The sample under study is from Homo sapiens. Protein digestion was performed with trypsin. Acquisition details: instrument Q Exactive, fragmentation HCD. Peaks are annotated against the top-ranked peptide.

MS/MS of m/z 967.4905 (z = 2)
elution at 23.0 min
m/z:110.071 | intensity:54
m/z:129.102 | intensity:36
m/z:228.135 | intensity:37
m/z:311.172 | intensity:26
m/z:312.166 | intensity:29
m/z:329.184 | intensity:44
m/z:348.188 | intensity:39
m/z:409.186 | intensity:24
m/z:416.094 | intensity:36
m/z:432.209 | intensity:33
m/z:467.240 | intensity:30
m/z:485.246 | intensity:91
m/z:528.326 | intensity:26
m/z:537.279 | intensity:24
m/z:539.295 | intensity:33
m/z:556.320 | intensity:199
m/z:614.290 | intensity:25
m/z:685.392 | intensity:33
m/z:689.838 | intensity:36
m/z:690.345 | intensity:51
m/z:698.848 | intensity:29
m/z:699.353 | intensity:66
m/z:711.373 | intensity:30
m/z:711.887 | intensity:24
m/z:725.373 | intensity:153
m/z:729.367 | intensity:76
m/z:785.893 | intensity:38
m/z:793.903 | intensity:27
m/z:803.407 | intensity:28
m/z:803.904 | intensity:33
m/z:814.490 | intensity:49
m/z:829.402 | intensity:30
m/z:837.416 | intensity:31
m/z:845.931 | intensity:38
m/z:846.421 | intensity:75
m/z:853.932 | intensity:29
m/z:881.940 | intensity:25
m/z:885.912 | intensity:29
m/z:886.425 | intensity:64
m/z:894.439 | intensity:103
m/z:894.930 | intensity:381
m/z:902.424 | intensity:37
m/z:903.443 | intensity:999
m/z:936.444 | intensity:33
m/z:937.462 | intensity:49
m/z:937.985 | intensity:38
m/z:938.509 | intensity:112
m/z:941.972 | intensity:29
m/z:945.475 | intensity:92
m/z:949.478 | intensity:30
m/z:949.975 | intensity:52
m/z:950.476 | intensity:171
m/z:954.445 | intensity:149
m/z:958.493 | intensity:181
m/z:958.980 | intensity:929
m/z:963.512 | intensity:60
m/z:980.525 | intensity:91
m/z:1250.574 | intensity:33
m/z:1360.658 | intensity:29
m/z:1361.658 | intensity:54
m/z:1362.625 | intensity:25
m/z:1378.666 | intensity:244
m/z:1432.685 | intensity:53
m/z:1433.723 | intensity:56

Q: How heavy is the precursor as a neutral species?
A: By the relation M = (m/z − 1.00728) × 2, M is 1932.966 Da.

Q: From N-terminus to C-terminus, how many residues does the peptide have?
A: The peptide is 18 residues long.

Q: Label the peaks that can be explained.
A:
- y3, 348.19
- y4, 485.25
- y5, 614.29
- y8, 954.45
- y13, 1378.67
- y13^2+, 689.84
- y15^2+, 803.41
- y16^2+, 853.93
- b2, 228.14
- b3, 329.18
- b5, 556.32
- b11^2+, 539.30
- b14^2+, 725.37
- b15^2+, 793.90
- b16^2+, 837.42
- b17^2+, 894.44
- y1-18, 129.10
- y4-18, 467.24
- y8-18, 936.44
- y13-18, 1360.66
- y17-17^2+, 902.42
- b3-18, 311.17
- b10-17, 963.51
- a5, 528.33
- precursor-18^2+, 958.49
- precursor-17^2+, 958.98
- Imm-H, 110.07
- y13^2+ iso1, 690.35
- y15^2+ iso1, 803.90

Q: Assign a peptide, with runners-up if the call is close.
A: INTARPGGGRPGWEHSNK 0.99

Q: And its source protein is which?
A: E3 ubiquitin-protein ligase RBBP6 (RBBP6, Q7Z6E9), residues 493 to 510.

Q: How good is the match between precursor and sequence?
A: The error is -0.1 ppm, given a calculated m/z of 967.4906.

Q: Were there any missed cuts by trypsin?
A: None present.

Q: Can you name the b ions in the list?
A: b2, b3, b5, b11, b14, b15, b16 and b17.